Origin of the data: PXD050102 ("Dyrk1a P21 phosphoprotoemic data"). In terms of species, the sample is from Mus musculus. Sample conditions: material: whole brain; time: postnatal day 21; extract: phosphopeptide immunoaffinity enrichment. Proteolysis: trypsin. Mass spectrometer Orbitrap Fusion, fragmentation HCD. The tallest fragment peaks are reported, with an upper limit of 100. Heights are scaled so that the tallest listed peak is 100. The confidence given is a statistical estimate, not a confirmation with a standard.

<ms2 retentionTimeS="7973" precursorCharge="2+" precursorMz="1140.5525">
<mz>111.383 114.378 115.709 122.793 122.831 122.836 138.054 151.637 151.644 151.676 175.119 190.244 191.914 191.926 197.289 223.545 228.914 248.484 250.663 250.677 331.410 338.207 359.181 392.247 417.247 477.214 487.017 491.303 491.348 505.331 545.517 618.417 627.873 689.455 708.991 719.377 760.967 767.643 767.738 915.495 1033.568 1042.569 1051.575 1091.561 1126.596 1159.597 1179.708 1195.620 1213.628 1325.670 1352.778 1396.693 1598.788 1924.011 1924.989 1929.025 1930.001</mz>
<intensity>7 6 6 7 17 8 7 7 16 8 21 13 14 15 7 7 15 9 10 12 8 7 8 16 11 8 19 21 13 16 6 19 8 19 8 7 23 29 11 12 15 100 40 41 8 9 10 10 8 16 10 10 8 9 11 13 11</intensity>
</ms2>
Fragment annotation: y1 +R 175.119 | y3 +LE 417.247 | y8 915.495 | b1 +[TMTpro]-S 392.247 | b2 +L 505.331 | b3 +L 618.417 | b4 +A 689.455 | y11-98 1126.596 | prec-98(2+) 1091.561
Top candidate: [TMTpro]-SLLAAES[Phospho]AAS[Phospho]LQGAELER
Certainty: 0.90
Also possible: none
Chemical formula: C84[13C]7H157N23[15N]2O38P2 | Calculated monoisotopic mass: 2279.0772 Da | Precursor error: +5.8 ppm | Matched intensity: 20% | Protein match: Proton myo-inositol cotransporter (Slc2a13, Q3UHK1) | Position in protein: 38-55 | Taxon: Mus musculus | Neutral mass: 2279.090 Da | Residues the ladder does not order: A5-S10, L11-E15, L16-E17